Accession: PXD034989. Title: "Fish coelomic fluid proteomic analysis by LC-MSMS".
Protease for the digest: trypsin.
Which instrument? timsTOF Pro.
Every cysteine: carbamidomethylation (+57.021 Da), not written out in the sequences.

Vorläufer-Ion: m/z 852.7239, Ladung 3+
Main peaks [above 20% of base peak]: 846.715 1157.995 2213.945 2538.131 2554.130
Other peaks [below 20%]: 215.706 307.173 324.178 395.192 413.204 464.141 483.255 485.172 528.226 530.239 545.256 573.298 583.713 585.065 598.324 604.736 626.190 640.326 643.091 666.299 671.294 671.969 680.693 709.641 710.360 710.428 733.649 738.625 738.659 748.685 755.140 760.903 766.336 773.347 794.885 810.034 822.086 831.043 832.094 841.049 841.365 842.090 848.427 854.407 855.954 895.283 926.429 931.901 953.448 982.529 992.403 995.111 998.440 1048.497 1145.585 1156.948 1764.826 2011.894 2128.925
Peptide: QLTSDCSSCVSWYQQKPGEAPK, high
PTMs: only the fixed ones
Molecular formula: C108H166N30O38S2
Calculated mass: 2555.1421 Da
Matched intensity: 34%
Backbone bonds with an ion: 9 of 21
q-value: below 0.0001
Order taken from the database: S4-D5, S8-W12, Q14-K16, P17-K22
Peaks accounted for: 413.204 [b(4)-NH3]; 464.141 [internal TSDC]; 483.255 [y(5)-H2O]; 528.226 [b(5)-NH3]; 545.256 [b(5)]; 573.298 [y(10)^2]; 598.324 [y(6)]; 810.034 [y(21)^3]; 846.715 [parent-H2O^3]; 926.429 [y(16)^2]; 982.529 [y(9)]; 1145.585 [y(10)]; 1157.995 [y(20)^2]; 1764.826 [y(15)]; 2011.894 [y(17)]; 2213.945 [y(19)]